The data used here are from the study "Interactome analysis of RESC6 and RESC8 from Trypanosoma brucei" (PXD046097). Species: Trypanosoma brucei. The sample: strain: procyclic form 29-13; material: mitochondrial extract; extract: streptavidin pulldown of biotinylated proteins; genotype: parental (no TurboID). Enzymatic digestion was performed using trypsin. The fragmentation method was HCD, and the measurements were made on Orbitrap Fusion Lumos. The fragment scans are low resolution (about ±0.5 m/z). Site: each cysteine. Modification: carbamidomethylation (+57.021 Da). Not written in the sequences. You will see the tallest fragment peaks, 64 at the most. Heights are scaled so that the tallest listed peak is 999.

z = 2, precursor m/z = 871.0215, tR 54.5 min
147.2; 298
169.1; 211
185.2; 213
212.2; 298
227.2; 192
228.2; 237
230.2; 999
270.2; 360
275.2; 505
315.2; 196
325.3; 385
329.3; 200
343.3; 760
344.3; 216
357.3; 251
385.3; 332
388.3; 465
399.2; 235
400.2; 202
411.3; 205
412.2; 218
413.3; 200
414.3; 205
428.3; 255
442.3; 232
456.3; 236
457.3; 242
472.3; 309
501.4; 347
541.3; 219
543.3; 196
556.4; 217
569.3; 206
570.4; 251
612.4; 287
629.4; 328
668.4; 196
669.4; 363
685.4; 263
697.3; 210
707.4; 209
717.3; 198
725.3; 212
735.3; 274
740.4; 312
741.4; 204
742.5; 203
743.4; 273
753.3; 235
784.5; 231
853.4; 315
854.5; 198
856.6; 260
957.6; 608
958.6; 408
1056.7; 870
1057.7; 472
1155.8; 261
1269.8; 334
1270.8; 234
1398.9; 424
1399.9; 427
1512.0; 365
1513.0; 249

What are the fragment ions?
147.2 = y1, 275.2 = y3, 388.3 = y4, 501.4 = y5, 629.4 = y6, 742.5 = y7, 856.6 = y8, 957.6 = y9, 1056.7 = y10, 1155.8 = y11, 1269.8 = y12, 1398.9 = y13, 1512.0 = y14, 230.2 = b2, 343.3 = b3, 472.3 = b4, 685.4 = b6, 784.5 = b7, 612.4 = y6-NH3, 212.2 = b2-H2O, 325.3 = b3-H2O, 569.3 = b5-NH3, 668.4 = b6-NH3, 315.2 = a3, 958.6 = y9 isotope, 1057.7 = y10 isotope, 1270.8 = y12 isotope, 1399.9 = y13 isotope, 1513.0 = y14 isotope

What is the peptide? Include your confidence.
TKIENVVTNLQLLGAK, 0.99

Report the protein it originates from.
Uncharacterized protein (Tb08.29H22.780, Q57VZ5), residues 505 to 520.

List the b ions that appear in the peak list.
b2, b3, b4, b6 and b7.

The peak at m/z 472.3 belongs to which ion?
Identity of m/z 472.3: b4 - the first 4 residues (TKIE), charge 1+.

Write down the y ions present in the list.
y1, y3, y4, y5, y6, y7, y8, y9, y10, y11, y12, y13 and y14.